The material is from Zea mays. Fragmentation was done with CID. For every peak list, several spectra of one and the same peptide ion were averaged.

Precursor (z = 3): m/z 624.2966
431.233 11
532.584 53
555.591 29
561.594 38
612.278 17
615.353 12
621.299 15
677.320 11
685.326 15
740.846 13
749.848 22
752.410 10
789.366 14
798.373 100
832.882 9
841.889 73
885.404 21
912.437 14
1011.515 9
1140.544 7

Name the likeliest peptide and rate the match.
TSSPEQTEVC(cam)HAIFHK
Match probability: 0.99

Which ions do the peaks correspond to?
y3 (431.23), y13 3+ (532.58), y14 3+ (561.59), y5 (615.35), y10 2+ (621.30), y11 2+ (685.33), y12-H2O 2+ (740.85), y12 2+ (749.85), y6 (752.41), y13-H2O 2+ (789.37), y13 2+ (798.37), y14-H2O 2+ (832.88), y14 2+ (841.89), y15 2+ (885.40), y7 (912.44), y9 (1140.54)